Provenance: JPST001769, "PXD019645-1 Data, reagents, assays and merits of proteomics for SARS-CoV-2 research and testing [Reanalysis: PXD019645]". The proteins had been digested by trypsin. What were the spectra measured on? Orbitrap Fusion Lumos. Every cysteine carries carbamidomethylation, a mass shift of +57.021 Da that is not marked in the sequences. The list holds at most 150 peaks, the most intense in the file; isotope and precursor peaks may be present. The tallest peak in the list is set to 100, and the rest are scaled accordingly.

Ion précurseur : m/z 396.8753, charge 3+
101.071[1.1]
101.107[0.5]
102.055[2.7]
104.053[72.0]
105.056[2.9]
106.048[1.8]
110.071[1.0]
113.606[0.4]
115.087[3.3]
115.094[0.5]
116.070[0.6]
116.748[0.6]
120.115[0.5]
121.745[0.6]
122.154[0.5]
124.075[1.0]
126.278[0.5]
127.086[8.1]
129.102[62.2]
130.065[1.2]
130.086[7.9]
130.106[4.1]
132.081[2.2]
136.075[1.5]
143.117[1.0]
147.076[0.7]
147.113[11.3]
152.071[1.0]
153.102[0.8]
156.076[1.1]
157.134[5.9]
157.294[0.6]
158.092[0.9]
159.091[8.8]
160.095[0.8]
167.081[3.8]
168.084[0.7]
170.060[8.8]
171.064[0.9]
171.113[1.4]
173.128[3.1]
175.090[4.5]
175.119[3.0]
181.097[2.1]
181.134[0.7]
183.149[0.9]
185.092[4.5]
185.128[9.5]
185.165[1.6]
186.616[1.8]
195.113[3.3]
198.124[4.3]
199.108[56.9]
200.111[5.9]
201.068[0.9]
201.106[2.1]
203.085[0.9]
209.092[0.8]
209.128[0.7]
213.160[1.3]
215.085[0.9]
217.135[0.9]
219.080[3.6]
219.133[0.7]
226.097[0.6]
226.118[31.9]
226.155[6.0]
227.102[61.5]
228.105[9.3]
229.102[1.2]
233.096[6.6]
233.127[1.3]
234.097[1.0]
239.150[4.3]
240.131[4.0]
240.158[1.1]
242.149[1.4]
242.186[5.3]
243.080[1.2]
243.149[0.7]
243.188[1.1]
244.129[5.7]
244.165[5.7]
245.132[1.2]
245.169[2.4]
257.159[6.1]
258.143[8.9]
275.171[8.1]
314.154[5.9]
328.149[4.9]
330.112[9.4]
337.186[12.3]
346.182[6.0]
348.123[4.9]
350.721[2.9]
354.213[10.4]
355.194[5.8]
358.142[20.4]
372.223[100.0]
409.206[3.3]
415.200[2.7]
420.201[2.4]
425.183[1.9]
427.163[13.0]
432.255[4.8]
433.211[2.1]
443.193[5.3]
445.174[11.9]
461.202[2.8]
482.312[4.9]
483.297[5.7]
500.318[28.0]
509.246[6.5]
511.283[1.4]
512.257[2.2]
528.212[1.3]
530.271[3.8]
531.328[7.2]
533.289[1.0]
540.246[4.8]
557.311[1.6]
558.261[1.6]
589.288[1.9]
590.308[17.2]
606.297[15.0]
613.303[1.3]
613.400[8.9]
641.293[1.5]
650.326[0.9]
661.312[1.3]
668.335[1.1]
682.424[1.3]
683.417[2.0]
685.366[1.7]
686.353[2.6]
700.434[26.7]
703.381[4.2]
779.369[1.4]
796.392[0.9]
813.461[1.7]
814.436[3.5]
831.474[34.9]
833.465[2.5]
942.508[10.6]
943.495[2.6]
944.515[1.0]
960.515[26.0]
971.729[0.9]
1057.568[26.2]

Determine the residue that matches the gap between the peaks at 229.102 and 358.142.
The match is glutamate (E): gap 129.040, residue mass 129.043.

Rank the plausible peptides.
MPEMSIKPQK, probability 99%

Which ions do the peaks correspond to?
y3+ 372.223; immonium M 104.053; y1-H2O+ 129.102; int(PE) 227.102; int(PE-CO) 199.108; y7+ 831.474; int(PQ) 226.118; y4+ 500.318; y6+ 700.434; y9+ 1057.568; y8+ 960.515; b3+ 358.142; int(PEMS) 445.174; y1+ 147.113; y8-H2O+ 942.508; y3-H2O+ 354.213; int(EMS-H2O) 330.112; int(PE) iso1 228.105; y5+ 613.400; y2-NH3+ 258.143; y2+ 275.171; y1-NH3+ 130.086; y2-H2O+ 257.159; int(KP) 226.155; int(PE-CO) iso1 200.111; y3-NH3+ 355.194; int(IK) 242.186; int(EMS) 348.123; int(PQ-CO) 198.124; y1-H2O+ iso1 130.106; int(MS) 219.080; y6++ 350.721; immonium M iso1 105.056; immonium E 102.055; int(PEMSIK) 686.353; y8-NH3+ 943.495; a2+ 201.106; y3++ 186.616; y7-H2O+ 813.461; int(PEMSI) 558.261; y4-NH3++ 242.149; y6-H2O+ 682.424; b2+ 229.102; immonium Q 101.071; int(IK) iso1 243.188; int(MS-H2O) 201.068; int(PE-H2O) 209.092; immonium K 101.107

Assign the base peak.
The ion y3+ accounts for m/z 372.223: the last 3 residues (PQK), charge 1+.

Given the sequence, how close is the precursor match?
Calculation gives m/z 396.8754, hence an error of -0.2 ppm.

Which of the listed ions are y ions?
y1, y2, y3, y4, y5, y6, y7, y8 and y9.